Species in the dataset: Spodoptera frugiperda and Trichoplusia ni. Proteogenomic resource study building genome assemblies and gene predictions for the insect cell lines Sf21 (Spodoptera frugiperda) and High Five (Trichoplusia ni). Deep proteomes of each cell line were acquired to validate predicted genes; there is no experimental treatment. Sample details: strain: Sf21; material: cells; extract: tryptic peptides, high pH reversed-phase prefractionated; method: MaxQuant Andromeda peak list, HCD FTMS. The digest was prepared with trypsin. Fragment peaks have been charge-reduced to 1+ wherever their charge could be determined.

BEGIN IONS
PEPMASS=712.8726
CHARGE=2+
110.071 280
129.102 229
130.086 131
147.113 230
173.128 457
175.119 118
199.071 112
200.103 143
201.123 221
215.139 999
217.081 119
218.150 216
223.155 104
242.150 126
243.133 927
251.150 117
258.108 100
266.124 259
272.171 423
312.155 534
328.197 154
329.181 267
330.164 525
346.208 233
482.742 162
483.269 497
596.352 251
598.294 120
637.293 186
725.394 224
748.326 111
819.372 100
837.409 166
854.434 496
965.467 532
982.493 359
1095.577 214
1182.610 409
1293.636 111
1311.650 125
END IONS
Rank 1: IESLQEELHQAK, probability 99%
Modified residues: none | Monoisotopic mass: 1423.7307 Da | Intensity explained: 86% | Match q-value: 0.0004
Identified fragments: 147.11 is y1, 218.15 is y2, 346.21 is y3, 483.27 is y4, 596.35 is y5, 725.39 is y6, 854.43 is y7, 982.49 is y8, 1095.58 is y9, 1182.61 is y10, 1311.65 is y11, 243.13 is b2, 330.16 is b3, 129.10 is y1-H2O, 130.09 is y1-NH3, 201.12 is y2-NH3, 328.20 is y3-H2O, 329.18 is y3-NH3, 837.41 is y7-NH3, 965.47 is y8-NH3, 482.74 is y8-H2O^2+, 1293.64 is y11-H2O, 312.16 is b3-H2O, 215.14 is a2, 199.07 is int ES-H2O, 200.10 is int QA, 217.08 is int ES, 223.16 is int LH-CO, 242.15 is int LQ, 251.15 is int LH, 258.11 is int QE, 266.12 is int HQ, 110.07 is imm H